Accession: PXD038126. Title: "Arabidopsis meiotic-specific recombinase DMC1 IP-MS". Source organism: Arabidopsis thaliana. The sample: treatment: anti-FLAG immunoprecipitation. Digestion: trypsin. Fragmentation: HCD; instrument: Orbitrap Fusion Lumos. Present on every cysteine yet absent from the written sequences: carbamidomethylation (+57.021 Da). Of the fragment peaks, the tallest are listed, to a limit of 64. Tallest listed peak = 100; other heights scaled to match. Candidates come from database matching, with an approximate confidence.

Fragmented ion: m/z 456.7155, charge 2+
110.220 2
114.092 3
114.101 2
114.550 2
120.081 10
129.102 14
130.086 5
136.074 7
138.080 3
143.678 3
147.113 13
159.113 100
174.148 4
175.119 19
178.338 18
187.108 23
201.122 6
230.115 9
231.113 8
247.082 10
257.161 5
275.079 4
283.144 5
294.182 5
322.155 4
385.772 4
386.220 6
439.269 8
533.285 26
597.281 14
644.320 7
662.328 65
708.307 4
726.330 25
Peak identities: imm(F) at 120.081 | a2 at 159.113 | y1 at 175.119 | b2 at 187.108 | y2 at 322.155 | y4-CH4SO at 533.285 | y4 at 597.281 | y5-CH4SO at 662.328 | y5-H2O at 708.307 | y5 at 726.330
Interpretation: SVEFQM[+15.9949]R [very likely]
Modified residues: oxidation on M6; Monoisotopic mass: 911.4171 Da; Error: -0.7 ppm; Explained intensity: 65%; Backbone bonds with an ion: 4 of 6; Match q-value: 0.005